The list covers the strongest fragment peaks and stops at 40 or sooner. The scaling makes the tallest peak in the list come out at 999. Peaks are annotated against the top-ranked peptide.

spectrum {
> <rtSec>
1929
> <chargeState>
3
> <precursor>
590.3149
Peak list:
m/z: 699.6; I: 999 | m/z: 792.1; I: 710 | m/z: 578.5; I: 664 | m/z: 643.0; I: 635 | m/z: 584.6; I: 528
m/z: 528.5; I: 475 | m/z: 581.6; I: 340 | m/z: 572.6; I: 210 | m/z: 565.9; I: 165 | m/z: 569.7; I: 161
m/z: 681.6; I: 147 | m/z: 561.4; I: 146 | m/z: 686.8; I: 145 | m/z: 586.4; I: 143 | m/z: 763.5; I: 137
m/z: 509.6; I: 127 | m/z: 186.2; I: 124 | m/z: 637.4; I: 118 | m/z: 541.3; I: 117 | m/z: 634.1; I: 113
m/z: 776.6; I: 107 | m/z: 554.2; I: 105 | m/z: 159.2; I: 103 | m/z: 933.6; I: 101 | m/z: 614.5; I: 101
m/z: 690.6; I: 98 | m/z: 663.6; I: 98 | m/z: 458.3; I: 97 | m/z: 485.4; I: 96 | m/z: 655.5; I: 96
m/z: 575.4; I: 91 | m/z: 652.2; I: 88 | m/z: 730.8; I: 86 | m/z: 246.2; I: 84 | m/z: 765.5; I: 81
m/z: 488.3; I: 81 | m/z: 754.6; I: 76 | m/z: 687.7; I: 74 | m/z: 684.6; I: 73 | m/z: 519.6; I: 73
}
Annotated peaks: y5+ 572.6, y11++ 578.5, y12++ +E 643.0, y13++ +I 699.6, y14++ +K 763.5, y14+++ 509.6, y15++ +G 792.1, y15+++ 528.5, y16+++ +V 561.4, b5+ 485.4, b6+ +E 614.5, y13-H2O++ 690.6, y14-H2O++ 754.6, a2+ 159.2, a6+ 586.4, parent-H2O+++ 584.6
Leading candidate: SVGKIEPSSQSPGRSPR [good, 90%]
PTMs: none; Explained intensity: 65%; Bonds covered: 7 of 16; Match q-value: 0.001; Protein match: ELKS/Rab6-interacting/CAST family member 1 isoform X1 (ERC1, A0ABM5GE60); Protein positions: 7-23; Species: Pogona vitticeps

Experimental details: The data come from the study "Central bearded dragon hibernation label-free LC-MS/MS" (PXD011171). This sample is of Pogona vitticeps origin. Protein cleavage by trypsin. The measurements were made on Orbitrap Fusion Lumos. MS2 resolution: low (0.5 m/z tolerance).